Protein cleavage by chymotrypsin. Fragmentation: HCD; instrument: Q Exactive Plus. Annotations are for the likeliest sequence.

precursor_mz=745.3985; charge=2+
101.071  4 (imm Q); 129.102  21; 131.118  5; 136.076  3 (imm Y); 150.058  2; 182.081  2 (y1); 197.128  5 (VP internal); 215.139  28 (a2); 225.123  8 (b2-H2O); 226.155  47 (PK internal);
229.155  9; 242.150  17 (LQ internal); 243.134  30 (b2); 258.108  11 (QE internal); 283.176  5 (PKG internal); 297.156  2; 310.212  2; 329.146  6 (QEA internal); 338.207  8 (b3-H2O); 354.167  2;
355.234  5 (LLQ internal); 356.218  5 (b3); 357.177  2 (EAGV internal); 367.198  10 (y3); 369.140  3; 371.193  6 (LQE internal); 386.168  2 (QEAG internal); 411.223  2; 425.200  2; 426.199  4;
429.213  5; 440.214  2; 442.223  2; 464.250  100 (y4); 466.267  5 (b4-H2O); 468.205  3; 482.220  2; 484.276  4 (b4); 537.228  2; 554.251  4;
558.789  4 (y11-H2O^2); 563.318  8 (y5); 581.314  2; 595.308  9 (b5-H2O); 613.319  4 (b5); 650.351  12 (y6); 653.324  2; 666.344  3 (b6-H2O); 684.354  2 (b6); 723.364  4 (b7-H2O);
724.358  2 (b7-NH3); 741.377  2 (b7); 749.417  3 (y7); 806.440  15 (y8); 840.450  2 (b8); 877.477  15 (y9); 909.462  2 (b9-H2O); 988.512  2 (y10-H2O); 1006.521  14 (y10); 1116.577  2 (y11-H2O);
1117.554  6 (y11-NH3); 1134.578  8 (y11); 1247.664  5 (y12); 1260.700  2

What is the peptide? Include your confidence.
* ELLQEAGVSVPKGY	99%

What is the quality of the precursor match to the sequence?
Theory gives m/z 745.3985; the error is then 0.0 ppm.